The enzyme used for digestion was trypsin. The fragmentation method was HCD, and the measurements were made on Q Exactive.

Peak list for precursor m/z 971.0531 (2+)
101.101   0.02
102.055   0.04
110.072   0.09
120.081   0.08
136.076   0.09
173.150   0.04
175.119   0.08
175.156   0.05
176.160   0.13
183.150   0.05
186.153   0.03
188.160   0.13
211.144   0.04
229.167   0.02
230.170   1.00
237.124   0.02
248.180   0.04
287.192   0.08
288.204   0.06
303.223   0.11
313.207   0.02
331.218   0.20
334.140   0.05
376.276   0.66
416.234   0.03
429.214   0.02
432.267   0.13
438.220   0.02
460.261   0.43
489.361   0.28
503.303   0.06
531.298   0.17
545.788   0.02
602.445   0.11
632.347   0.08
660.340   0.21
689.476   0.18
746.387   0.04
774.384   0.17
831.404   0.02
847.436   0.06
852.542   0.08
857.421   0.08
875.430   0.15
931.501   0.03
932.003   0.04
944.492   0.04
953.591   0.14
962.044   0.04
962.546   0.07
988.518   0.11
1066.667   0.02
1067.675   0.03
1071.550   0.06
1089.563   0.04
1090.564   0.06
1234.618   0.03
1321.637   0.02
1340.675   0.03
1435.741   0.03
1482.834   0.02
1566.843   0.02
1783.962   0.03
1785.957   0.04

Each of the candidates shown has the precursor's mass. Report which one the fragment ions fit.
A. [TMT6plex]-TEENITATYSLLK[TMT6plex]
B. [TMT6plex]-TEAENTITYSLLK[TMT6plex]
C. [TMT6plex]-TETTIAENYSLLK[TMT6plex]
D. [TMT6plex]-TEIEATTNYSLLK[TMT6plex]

The answer is B.

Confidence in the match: 0.99
Ions assigned:
mz,ion
102.055,imm. E
136.076,imm. Y
230.170,cleaved tag
303.223,a1+
331.218,b1+
376.276,y1+
432.267,a2+
460.261,b2+
489.361,y2+
503.303,a3+
531.298,b3+
602.445,y3+
632.347,a4+
660.340,b4+
689.476,y4+
746.387,a5+
774.384,b5+
847.436,a6+
852.542,y5+
857.421,b6-H2O+
875.430,b6+
953.591,y6+
962.044,p-H2O++
962.546,p-NH3++
988.518,b7+
1066.667,y7+
1071.550,b8-H2O+
1089.563,b8+
1234.618,b9-H2O+
1321.637,b10-H2O+